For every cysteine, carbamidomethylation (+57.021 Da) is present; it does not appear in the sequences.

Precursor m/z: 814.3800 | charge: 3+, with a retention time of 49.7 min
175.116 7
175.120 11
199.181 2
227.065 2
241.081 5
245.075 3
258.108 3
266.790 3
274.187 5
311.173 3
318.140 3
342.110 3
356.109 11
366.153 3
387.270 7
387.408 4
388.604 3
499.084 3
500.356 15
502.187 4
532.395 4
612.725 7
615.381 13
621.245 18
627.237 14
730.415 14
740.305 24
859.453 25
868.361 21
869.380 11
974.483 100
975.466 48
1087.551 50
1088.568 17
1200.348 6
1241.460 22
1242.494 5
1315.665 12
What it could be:
  NNHNM[+15.9949]LQEEDLIDEDDILVR	99%
PTMs: oxidation on M5
Chemical formula: C100H161N29O40S
Cleavages seen: 15 of 19
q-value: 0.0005
Protein match: Complement C4-B (C4b, P01029)
Organism: Mus musculus
What each peak is: y8 at 974.483 | y9 at 1087.551 | y7 at 859.453 | b6 at 740.305 | b10 at 1241.460 | b7 at 868.361 | b10 2+ at 621.245 | y4 at 500.356 | b5 at 627.237 | y6 at 730.415 | y5 at 615.381 | y11 at 1315.665 | y1 at 175.120 | b10-NH3 2+ at 612.725 | y3 at 387.270 | y2 at 274.187 | int. ED at 245.075 | int. QE at 258.108 | b3 at 366.153 | int. ED-H2O at 227.065

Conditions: The sample under study is from Mus musculus. Exosomes isolated from mouse plasma; proteomic LC-MS/MS on a Q Exactive. Sample details: material: plasma-derived exosomes; treatment: macrophage depletion. For digestion, trypsin was used. Note that the instrument was Q Exactive.